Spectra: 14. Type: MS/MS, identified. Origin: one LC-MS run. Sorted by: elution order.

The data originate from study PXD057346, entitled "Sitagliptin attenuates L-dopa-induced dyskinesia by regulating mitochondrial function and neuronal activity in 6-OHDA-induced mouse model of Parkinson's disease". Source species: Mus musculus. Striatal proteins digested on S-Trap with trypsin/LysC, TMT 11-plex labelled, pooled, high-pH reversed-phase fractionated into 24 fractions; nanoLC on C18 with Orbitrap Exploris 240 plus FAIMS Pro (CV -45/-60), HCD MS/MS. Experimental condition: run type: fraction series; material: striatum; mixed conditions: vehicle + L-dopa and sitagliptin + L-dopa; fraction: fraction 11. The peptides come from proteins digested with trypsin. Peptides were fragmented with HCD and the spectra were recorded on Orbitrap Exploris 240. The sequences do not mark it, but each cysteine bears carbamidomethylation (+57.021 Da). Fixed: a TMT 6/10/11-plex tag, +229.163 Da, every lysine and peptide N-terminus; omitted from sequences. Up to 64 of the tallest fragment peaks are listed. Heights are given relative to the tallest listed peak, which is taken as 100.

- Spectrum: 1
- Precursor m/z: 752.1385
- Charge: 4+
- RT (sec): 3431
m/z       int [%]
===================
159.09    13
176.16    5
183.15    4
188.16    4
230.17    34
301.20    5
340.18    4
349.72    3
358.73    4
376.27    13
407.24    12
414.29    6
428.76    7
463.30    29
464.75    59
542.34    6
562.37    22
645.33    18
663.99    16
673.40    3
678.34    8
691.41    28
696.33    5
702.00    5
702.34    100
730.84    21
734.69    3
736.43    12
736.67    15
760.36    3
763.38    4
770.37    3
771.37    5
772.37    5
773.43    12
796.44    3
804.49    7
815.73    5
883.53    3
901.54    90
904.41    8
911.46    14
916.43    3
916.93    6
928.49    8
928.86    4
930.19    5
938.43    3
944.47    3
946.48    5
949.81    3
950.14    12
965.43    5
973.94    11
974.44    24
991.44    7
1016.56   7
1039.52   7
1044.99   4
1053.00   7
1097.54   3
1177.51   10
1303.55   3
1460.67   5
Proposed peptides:
#1 ALQRDDWSGSDGKDDPIEVSK - confident
Modified residues: only the fixed ones; Formula: C121[13C]12H212N31[15N]3O44; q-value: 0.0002; Taxon: Mus musculus; Neutral mass: 3004.525 Da; Order not shown by the fragments: S8-D11, G12-D14
Annotated peaks: 702.34 (b15^3+), 901.54 (y6), 464.75 (b6^2+), 230.17 (whole tag), 463.30 (y2), 691.41 (y4), 562.37 (y3), 730.84 (b11^2+), 645.33 (internal-DGKD), 663.99 (b14^3+), 911.46 (b6-NH3), 159.09 (immonium W), 376.27 (y1), 773.43 (y10^2+), 407.24 (b5^2+), 928.49 (b6), 1016.56 (y7), 1053.00 (b15^2+), 1039.52 (y15^2+), 804.49 (y5), 542.34 (b3), 414.29 (b2), 1460.67 (b11), 301.20 (b1), 946.48 (y14^2+), 340.18 (internal-PIE), 883.53 (y6-H2O), 673.40 (y4-H2O), 349.72 (b4^2+), 734.69 (b16^3+), 1097.54 (b7-NH3), 796.44 (b5-NH3)

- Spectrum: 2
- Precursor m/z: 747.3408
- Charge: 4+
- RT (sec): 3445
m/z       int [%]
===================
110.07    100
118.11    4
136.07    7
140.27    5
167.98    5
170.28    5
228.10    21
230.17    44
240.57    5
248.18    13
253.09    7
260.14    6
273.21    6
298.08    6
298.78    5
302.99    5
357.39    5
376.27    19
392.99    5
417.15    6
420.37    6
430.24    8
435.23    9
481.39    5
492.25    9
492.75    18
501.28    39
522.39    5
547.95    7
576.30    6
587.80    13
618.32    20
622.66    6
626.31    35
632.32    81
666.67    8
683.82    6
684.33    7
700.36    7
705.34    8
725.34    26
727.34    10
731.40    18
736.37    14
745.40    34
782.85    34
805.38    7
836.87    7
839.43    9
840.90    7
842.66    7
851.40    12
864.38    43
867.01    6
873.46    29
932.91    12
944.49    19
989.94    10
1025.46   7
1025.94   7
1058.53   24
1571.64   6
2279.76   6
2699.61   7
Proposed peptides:
#1 AEAMLQANHYDM(+15.99)DMIRDCAEK - confident
Modified residues: oxidation on M12; Formula: C118[13C]8H202N32[15N]2O41S4; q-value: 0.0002; Taxon: Mus musculus; Neutral mass: 2985.334 Da; Order not shown by the fragments: A1-E2, H9-M12, M14-R16, C18-E20
Annotated peaks: 110.07 (immonium H), 632.32 (b4), 230.17 (whole tag), 501.28 (b3), 626.31 (y8^2+), 745.40 (b5), 873.46 (b6), 1058.53 (b8), 944.49 (b7), 376.27 (y1), 736.37 (y4), 851.40 (y5), 430.24 (b2), 136.07 (immonium Y), 684.33 (y9^2+ isotope), 683.82 (y9^2+), 273.21 (a1)

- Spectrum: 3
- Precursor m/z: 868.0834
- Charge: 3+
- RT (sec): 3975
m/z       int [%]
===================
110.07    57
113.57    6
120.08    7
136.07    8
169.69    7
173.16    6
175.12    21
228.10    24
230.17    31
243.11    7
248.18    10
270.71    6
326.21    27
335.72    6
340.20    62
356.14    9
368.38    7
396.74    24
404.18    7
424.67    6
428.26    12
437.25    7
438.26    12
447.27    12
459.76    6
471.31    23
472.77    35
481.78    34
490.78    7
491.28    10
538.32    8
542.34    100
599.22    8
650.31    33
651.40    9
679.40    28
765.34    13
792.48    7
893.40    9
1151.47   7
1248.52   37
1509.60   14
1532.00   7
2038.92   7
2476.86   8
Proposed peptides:
#1 ALGAHLTSICTPEEQDFVNDR - confident
Modified residues: only the fixed ones; Formula: C108[13C]4H177N30[15N]O38S; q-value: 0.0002; Taxon: Mus musculus; Neutral mass: 2601.228 Da; Order not shown by the fragments: A1-G3, C10-T11, F17-V18, N19-D20
Annotated peaks: 542.34 (b4), 340.20 (b5^2+), 110.07 (immonium H), 1248.52 (y10), 481.78 (b8-H2O^2+), 650.31 (y5), 230.17 (whole tag), 679.40 (b5), 396.74 (b6^2+), 471.31 (b3), 175.12 (y1), 1509.60 (y12), 765.34 (y6), 438.26 (b7-H2O^2+), 447.27 (b7^2+), 893.40 (y7), 356.14 (internal-PEE), 651.40 (a5), 599.22 (internal-PEEQD), 538.32 (b9-H2O^2+), 792.48 (b6), 120.08 (immonium F), 404.18 (y3), 490.78 (b8^2+), 1151.47 (y9)

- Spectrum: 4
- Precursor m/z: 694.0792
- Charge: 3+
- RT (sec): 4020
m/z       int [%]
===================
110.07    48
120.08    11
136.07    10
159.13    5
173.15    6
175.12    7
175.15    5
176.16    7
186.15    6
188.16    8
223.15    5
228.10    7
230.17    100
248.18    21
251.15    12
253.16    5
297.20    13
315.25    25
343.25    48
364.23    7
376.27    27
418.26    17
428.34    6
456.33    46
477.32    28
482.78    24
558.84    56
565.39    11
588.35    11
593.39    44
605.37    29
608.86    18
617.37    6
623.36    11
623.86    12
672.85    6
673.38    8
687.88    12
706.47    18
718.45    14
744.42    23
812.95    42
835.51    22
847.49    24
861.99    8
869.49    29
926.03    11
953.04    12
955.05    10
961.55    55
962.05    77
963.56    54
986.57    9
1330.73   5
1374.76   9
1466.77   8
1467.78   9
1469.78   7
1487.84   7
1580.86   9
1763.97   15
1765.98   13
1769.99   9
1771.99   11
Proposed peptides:
#1 LLHIEELRELQTK - confident
Modified residues: only the fixed ones; Formula: C88[13C]8H164N22[15N]2O26; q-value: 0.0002; Taxon: Mus musculus; Neutral mass: 2079.216 Da; Order not shown by the fragments: L7-R8
Annotated peaks: 230.17 (whole tag), 558.84 (y7^2+), 343.25 (b1), 110.07 (immonium H), 456.33 (b2), 593.39 (b3), 812.95 (y11^2+), 869.49 (y12^2+), 605.37 (y3), 477.32 (y2), 376.27 (y1), 315.25 (a1), 482.78 (b6^2+), 847.49 (y5), 744.42 (y10^2+), 835.51 (b5), 706.47 (b4), 608.86 (b8-NH3^2+), 418.26 (b5^2+), 718.45 (y4), 297.20 (b3^2+), 251.15 (internal-LH), 623.86 (y8^2+ isotope), 687.88 (y9^2+), 565.39 (a3), 623.36 (y8^2+), 588.35 (y3-NH3), 1374.76 (y9), 986.57 (y6-NH3), 673.38 (b9-NH3^2+), 1487.84 (y10), 364.23 (internal-LHI), 617.37 (b8^2+), 428.34 (a2), 223.15 (internal-LH-CO)

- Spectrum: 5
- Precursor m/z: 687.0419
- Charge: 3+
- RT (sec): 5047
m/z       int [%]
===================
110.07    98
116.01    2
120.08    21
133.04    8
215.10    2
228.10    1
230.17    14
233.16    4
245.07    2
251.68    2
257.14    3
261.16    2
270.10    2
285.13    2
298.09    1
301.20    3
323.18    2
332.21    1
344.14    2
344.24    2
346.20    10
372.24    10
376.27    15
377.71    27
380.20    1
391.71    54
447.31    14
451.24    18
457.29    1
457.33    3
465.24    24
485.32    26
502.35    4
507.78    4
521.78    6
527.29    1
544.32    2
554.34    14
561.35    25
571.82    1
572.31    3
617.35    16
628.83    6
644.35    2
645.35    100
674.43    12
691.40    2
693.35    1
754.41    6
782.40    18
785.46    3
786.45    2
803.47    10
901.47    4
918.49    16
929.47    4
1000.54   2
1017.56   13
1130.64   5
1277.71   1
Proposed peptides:
#1 AALCHFIVDELNAK - confident
Modified residues: only the fixed ones; Formula: C87[13C]8H153N21[15N]2O25S; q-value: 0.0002; Taxon: Mus musculus; Neutral mass: 2058.104 Da; Order not shown by the fragments: none
Annotated peaks: 645.35 (b4), 110.07 (immonium H), 391.71 (b5^2+), 485.32 (b3), 561.35 (y3), 465.24 (b6^2+), 120.08 (immonium F), 451.24 (y6-NH3^2+), 782.40 (b5), 918.49 (y6), 617.35 (a4), 376.27 (y1), 230.17 (whole tag), 447.31 (y2), 1017.56 (y7), 674.43 (y4), 803.47 (y5), 372.24 (b2), 133.04 (immonium C(cam)), 754.41 (a5), 521.78 (b7^2+), 628.83 (b9^2+), 1130.64 (y8), 233.16 (internal-FI-CO), 901.47 (y6-NH3), 929.47 (b6), 785.46 (y5-H2O), 301.20 (b1), 457.33 (a3), 257.14 (internal-HF-CO), 544.32 (y3-NH3), 261.16 (internal-FI), 270.10 (internal-CH-CO), 285.13 (internal-HF), 245.07 (internal-DE), 786.45 (y5-NH3), 344.14 (internal-VDE), 344.24 (a2), 1000.54 (y7-NH3), 215.10 (internal-VD), 1277.71 (y9), 693.35 (b10^2+), 298.09 (internal-CH)

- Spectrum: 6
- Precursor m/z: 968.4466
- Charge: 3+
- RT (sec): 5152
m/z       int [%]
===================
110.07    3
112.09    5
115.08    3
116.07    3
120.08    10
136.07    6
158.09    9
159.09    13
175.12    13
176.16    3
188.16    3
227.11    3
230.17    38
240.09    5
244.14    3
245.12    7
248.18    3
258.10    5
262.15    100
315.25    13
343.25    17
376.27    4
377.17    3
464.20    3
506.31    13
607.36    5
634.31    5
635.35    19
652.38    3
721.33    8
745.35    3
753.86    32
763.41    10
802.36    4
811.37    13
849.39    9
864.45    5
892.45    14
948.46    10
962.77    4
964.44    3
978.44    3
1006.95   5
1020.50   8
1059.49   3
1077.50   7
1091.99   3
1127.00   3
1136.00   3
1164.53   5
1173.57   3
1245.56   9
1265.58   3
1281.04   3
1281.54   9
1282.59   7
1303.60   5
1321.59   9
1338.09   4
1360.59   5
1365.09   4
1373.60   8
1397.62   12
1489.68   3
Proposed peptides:
#1 LYEQEQFDDWSREVQSGLSDSR - confident
Modified residues: only the fixed ones; Formula: C122[13C]4H188N33[15N]O45; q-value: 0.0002; Taxon: Mus musculus; Neutral mass: 2902.318 Da; Order not shown by the fragments: F7-D8, W10-R12, G17-L18
Annotated peaks: 262.15 (y2), 230.17 (whole tag), 753.86 (y13^2+), 635.35 (b3), 343.25 (b1), 892.45 (b5), 506.31 (b2), 811.37 (y14^2+), 315.25 (a1), 159.09 (immonium W), 175.12 (y1), 1397.62 (b9), 763.41 (b4), 948.46 (y9), 120.08 (immonium F), 1321.59 (b20^2+), 1281.54 (y21^2+ isotope), 158.09 (y1-NH3), 849.39 (y8), 721.33 (y7), 1020.50 (b6), 1077.50 (y10), 1282.59 (b8), 245.12 (y2-NH3), 136.07 (immonium Y), 1303.60 (y12-NH3), 112.09 (immonium R-NH3), 258.10 (internal-EQ), 240.09 (internal-EQ-H2O), 864.45 (a5), 607.36 (a3), 634.31 (y6), 962.77 (prec-NH3^3+), 802.36 (y14-H2O^2+), 1059.49 (y10-H2O), 1281.04 (y21^2+), 978.44 (b13^2+), 244.14 (y2-H2O), 464.20 (y4), 1091.99 (b15^2+), 1265.58 (b8-NH3), 1127.00 (b16-NH3^2+), 1489.68 (y13-NH3), 377.17 (y3)

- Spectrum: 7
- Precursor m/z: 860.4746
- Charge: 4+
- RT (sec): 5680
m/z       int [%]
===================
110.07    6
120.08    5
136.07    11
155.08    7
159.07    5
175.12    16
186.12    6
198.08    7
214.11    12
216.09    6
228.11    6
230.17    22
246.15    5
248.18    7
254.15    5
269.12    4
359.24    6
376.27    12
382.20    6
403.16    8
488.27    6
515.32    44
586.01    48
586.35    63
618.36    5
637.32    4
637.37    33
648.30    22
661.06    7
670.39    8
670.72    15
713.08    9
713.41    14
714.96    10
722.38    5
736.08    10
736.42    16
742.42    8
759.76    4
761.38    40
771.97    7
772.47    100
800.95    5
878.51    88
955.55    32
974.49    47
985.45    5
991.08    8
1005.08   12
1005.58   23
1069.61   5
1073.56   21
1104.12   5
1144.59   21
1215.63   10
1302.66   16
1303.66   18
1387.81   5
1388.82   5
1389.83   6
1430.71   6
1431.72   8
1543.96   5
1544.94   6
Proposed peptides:
#1 LKEKLEDPDPGVQSAAVNVICELAR - confident
Modified residues: only the fixed ones; Formula: C142[13C]12H259N36[15N]3O46S; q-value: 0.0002; Taxon: Mus musculus; Neutral mass: 3437.869 Da; Order not shown by the fragments: L1-E6, P8-D9, N18-V19
Annotated peaks: 772.47 (b7^2+), 878.51 (b9^2+), 586.35 (b9^3+ isotope), 586.01 (b9^3+), 974.49 (y8), 515.32 (b7^3+), 761.38 (y6), 637.37 (b11^3+), 955.55 (b11^2+), 1005.58 (b12^2+ isotope), 648.30 (y5), 230.17 (whole tag), 1144.59 (y10), 1073.56 (y9), 1303.66 (y12 isotope), 175.12 (y1), 1302.66 (y12), 670.72 (b12^3+ isotope), 713.41 (b13^3+ isotope), 214.11 (internal-VN), 1005.08 (b12^2+), 1215.63 (y11), 714.96 (b6^2+), 713.08 (b13^3+), 403.16 (internal-ICE), 670.39 (b12^3+), 1431.72 (y13 isotope), 155.08 (internal-PG), 198.08 (internal-QS-H2O), 359.24 (y3), 382.20 (internal-PGVQ), 488.27 (y4), 1430.71 (y13), 186.12 (internal-VN-CO), 216.09 (internal-QS), 159.07 (internal-SA), 254.15 (internal-PGV), 1104.12 (b14-NH3^2+), 618.36 (b10^3+), 246.15 (y2)

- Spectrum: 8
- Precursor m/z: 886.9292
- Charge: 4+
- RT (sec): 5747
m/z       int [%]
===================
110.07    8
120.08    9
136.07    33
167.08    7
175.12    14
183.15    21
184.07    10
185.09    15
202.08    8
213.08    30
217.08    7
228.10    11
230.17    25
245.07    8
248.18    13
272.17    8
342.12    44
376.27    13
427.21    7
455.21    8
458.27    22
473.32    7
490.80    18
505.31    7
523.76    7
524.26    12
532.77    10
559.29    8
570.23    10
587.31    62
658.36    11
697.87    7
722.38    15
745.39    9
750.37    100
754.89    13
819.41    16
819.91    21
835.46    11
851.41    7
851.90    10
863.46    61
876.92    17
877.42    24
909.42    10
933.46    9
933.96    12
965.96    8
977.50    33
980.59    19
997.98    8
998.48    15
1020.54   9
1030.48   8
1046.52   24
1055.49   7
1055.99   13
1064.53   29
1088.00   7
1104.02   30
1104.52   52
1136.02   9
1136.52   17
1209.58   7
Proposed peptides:
#1 LDEYLNSPLPDEIDENSM(+15.99)EDIKFSTR - fairly confident
Modified residues: oxidation on M18; Formula: C148[13C]8H244N34[15N]2O55S; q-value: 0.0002; Taxon: Mus musculus; Neutral mass: 3543.688 Da; Order not shown by the fragments: L1-D2, P8-L9, P10-D14, E15-D20, I21-T25
Annotated peaks: 750.37 (b4), 587.31 (b3), 863.46 (b5), 1104.52 (y17-CH4SO^2+ isotope), 342.12 (internal-PDE), 977.50 (b6), 136.07 (immonium Y), 1104.02 (y17-CH4SO^2+), 1064.53 (b7), 230.17 (whole tag), 1046.52 (b7-H2O), 458.27 (b2), 819.91 (y12-CH4SO^2+ isotope), 980.59 (y6), 490.80 (y6^2+), 1136.52 (y17^2+ isotope), 819.41 (y12-CH4SO^2+), 722.38 (a4), 175.12 (y1), 835.46 (a5), 851.90 (y12^2+ isotope), 570.23 (internal-PDEID), 120.08 (immonium F), 1136.02 (y17^2+), 455.21 (internal-LPDE), 851.41 (y12^2+)

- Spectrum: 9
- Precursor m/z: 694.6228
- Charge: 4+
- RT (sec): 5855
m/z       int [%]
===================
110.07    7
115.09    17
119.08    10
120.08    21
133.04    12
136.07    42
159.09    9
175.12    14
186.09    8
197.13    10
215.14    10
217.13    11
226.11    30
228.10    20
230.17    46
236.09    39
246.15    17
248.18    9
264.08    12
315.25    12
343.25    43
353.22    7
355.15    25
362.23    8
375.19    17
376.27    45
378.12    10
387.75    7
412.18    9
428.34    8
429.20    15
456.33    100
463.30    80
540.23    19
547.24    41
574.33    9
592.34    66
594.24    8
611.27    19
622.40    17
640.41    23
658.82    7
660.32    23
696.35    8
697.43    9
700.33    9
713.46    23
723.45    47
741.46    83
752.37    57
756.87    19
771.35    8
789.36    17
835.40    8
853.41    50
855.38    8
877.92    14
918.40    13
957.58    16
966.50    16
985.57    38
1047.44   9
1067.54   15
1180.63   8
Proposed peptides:
#1 IIPSTPFPQEGQALTLTCESK - confident
Modified residues: only the fixed ones; Formula: C118[13C]8H205N27[15N]2O38S; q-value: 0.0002; Taxon: Mus musculus; Neutral mass: 2774.462 Da; Order not shown by the fragments: P3-S4, P6-F7, P8-A13
Annotated peaks: 456.33 (b2), 741.46 (b5), 463.30 (y2), 592.34 (y3), 752.37 (y4), 853.41 (y5), 723.45 (b5-H2O), 230.17 (whole tag), 376.27 (y1), 343.25 (b1), 985.57 (b7), 226.11 (internal-PQ), 355.15 (internal-PQE), 640.41 (b4), 713.46 (a5), 120.08 (immonium F), 611.27 (internal-PQEGQA), 540.23 (internal-PQEGQ), 622.40 (b4-H2O), 966.50 (y6), 957.58 (a7), 1067.54 (y7), 133.04 (immonium C(cam)), 315.25 (a1), 215.14 (internal-LT), 197.13 (internal-LT-H2O), 574.33 (y3-H2O), 412.18 (internal-PQEG), 1180.63 (y8), 835.40 (y5-H2O), 186.09 (internal-GQ), 428.34 (a2)

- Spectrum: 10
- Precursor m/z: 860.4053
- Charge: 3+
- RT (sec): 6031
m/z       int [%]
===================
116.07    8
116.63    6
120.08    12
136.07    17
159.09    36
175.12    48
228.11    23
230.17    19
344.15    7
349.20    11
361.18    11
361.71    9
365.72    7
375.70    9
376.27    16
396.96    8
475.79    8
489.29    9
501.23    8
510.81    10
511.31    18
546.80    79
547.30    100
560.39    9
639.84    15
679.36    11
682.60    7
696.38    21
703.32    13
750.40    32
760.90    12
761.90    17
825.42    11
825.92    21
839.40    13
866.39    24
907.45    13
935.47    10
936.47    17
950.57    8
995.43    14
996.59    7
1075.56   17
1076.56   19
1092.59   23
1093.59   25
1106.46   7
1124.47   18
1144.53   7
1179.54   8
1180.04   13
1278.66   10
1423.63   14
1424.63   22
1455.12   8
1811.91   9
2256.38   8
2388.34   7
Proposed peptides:
#1 FYRAPIDWIEEYTTGM(+15.99)ADR - fairly confident
Modified residues: oxidation on M16; Formula: C114[13C]4H172N27[15N]O35S; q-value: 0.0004; Taxon: Mus musculus; Neutral mass: 2578.194 Da; Order not shown by the fragments: F1-I6, Y12-M16, A17-D18
Annotated peaks: 547.30 (b7^2+ isotope), 546.80 (b7^2+), 175.12 (y1), 159.09 (immonium W), 750.40 (b4-NH3), 1093.59 (b7 isotope), 866.39 (y8-CH4SO), 1092.59 (b7), 1424.63 (y12-CH4SO isotope), 825.92 (b11^2+ isotope), 696.38 (b9^2+), 230.17 (whole tag), 1076.56 (b7-NH3 isotope), 1124.47 (y10-CH4SO), 136.07 (immonium Y), 1075.56 (b7-NH3), 639.84 (b8^2+), 995.43 (y9-CH4SO), 1423.63 (y12-CH4SO), 703.32 (y7-CH4SO), 760.90 (b10^2+), 120.08 (immonium F), 361.18 (y3), 825.42 (b11^2+), 679.36 (b3-NH3), 1278.66 (b8), 375.70 (b4-NH3^2+), 489.29 (b6^2+), 501.23 (y5-CH4SO), 344.15 (y3-NH3)

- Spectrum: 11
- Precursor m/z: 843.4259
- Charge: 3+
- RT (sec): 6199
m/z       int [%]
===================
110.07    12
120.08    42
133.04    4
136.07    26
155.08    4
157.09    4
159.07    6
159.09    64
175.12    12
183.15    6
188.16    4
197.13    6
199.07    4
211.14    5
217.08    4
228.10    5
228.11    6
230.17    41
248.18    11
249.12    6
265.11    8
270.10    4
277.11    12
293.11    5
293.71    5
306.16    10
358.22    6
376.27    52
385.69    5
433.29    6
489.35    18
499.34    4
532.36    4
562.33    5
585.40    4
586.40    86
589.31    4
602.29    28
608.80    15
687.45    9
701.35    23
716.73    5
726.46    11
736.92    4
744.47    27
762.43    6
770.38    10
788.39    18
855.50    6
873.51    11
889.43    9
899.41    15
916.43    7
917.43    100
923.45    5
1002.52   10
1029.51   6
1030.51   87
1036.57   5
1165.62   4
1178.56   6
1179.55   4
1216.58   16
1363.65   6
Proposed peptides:
#1 QEDVSEIWFEYEGTPLK - confident
Modified residues: only the fixed ones; Formula: C111[13C]8H176N22[15N]2O36; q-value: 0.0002; Taxon: Mus musculus; Neutral mass: 2527.256 Da; Order not shown by the fragments: E2-D3
Annotated peaks: 917.43 (b6), 1030.51 (b7), 586.40 (y3), 159.09 (immonium W), 376.27 (y1), 120.08 (immonium F), 230.17 (whole tag), 602.29 (b3), 744.47 (y5), 136.07 (immonium Y), 701.35 (b4), 788.39 (b5), 489.35 (y2), 1216.58 (b8), 899.41 (b6-H2O), 277.11 (internal-FE), 726.46 (y5-H2O), 873.51 (y6), 1002.52 (a7), 770.38 (b5-H2O), 889.43 (a6), 687.45 (y4), 265.11 (internal-EY-CO), 1363.65 (b9), 249.12 (internal-FE-CO), 159.07 (internal-GT), 358.22 (b1), 183.15 (internal-PL-CO), 855.50 (y6-H2O), 1036.57 (y7), 293.11 (internal-EY), 211.14 (internal-PL), 293.71 (y3^2+), 1165.62 (y8), 217.08 (internal-SE), 199.07 (internal-SE-H2O)

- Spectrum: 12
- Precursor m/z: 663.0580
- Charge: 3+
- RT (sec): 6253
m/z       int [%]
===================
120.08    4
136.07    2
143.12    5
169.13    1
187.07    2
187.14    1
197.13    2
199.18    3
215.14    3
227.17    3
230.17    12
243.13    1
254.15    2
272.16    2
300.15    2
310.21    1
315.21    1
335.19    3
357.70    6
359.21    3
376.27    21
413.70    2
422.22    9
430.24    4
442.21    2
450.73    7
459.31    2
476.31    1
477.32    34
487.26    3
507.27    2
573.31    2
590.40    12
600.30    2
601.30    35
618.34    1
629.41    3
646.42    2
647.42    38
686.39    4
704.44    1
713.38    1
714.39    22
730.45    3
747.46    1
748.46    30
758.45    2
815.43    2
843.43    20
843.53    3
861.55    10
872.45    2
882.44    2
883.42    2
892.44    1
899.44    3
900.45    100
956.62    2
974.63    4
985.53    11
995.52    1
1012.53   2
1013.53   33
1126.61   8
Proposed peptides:
#1 EAGNLEGILLTGLTK - confident
Modified residues: only the fixed ones; Formula: C83[13C]8H157N19[15N]2O27; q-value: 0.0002; Taxon: Mus musculus; Neutral mass: 1986.152 Da; Order not shown by the fragments: none
Annotated peaks: 900.45 (b7), 647.42 (y4), 601.30 (b4), 477.32 (y2), 1013.53 (b8), 748.46 (y5), 714.39 (b5), 376.27 (y1), 843.43 (b6), 230.17 (whole tag), 590.40 (y3), 985.53 (a8), 861.55 (y6), 1126.61 (b9), 974.63 (y7), 686.39 (a5), 430.24 (b2), 215.14 (internal-LT), 730.45 (y5-H2O), 199.18 (internal-IL-CO), 843.53 (y6-H2O), 359.21 (b1), 227.17 (internal-IL), 487.26 (b3), 629.41 (y4-H2O), 815.43 (a6), 272.16 (internal-LTG), 254.15 (internal-LTG-H2O), 187.07 (internal-EG), 197.13 (internal-LT-H2O), 573.31 (a4), 883.42 (b7-NH3), 882.44 (b7-H2O), 300.15 (internal-LEG), 956.62 (y7-H2O), 459.31 (y2-H2O), 872.45 (a7), 995.52 (b8-H2O), 243.13 (internal-LE), 187.14 (internal-LT-CO), 315.21 (y4-H2O^2+)

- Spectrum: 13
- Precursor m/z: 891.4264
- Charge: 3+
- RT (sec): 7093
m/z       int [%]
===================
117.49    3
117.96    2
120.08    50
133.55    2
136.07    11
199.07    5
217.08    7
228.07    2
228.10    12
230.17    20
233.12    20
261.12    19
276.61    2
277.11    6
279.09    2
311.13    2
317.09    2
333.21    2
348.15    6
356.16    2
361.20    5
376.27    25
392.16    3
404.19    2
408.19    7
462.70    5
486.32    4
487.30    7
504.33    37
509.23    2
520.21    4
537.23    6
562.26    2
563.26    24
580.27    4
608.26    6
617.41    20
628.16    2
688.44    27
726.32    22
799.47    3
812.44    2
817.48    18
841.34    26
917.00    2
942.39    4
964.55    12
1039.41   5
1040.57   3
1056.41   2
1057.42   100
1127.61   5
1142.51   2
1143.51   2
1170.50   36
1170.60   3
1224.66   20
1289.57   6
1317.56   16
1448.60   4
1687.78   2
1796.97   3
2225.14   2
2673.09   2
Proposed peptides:
#1 MSNYDTDLFMPYFEAIQK with an M+1 precursor - fairly confident
Modified residues: only the fixed ones; Formula: C117[13C]8H185N23[15N]2O35S2; Neutral mass: 2671.257 Da (M+1 peak); Order not shown by the fragments: S2-M10
Annotated peaks: 120.08 (immonium F), 504.33 (y2), 688.44 (y4), 376.27 (y1), 617.41 (y3), 230.17 (whole tag), 1224.66 (y8), 817.48 (y5), 964.55 (y6), 136.07 (immonium Y), 487.30 (y2-NH3), 408.19 (internal-PYF), 537.23 (internal-PYFE), 348.15 (internal-FEA), 608.26 (internal-PYFEA), 361.20 (b1), 1039.41 (b7-NH3), 1127.61 (y7), 486.32 (y2-H2O), 392.16 (internal-MPY), 799.47 (y5-H2O), 333.21 (a1)

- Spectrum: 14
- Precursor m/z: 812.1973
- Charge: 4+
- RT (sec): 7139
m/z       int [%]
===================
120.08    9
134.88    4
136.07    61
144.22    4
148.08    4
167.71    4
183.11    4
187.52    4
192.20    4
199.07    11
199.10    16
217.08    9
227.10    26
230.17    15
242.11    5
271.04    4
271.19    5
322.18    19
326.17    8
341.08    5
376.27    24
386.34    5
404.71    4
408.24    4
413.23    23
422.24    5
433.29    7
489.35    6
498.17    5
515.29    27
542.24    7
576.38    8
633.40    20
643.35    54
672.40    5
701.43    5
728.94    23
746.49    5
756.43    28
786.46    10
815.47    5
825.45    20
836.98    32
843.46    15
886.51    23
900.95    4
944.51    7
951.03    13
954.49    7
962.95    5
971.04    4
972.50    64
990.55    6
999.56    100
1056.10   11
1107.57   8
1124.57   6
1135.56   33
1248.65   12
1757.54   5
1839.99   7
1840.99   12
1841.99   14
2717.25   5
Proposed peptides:
#1 DGIQLSEYLPEVTDLLRAEQLGSLK - confident
Modified residues: only the fixed ones; Formula: C139[13C]8H243N33[15N]2O46; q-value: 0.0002; Taxon: Mus musculus; Neutral mass: 3244.760 Da; Order not shown by the fragments: D1-I3, L16-Q20
Annotated peaks: 999.56 (y16^2+), 972.50 (b7), 136.07 (immonium Y), 643.35 (b4), 1135.56 (b8), 836.98 (y13^2+), 756.43 (b5), 515.29 (b3), 227.10 (internal-PE), 376.27 (y1), 886.51 (y14^2+), 728.94 (y11^2+), 633.40 (y4), 825.45 (b6-H2O), 199.10 (internal-PE-CO), 230.17 (whole tag), 843.46 (b6), 951.03 (y15^2+), 1248.65 (b9), 199.07 (internal-SE-H2O), 1056.10 (y17^2+), 786.46 (y12^2+), 217.08 (internal-SE), 1107.57 (a8), 326.17 (internal-PEV), 576.38 (y3), 542.24 (internal-PEVTD), 944.51 (a7), 954.49 (b7-H2O), 489.35 (y2), 990.55 (y16-H2O^2+), 746.49 (y5), 672.40 (y10^2+), 815.47 (a6)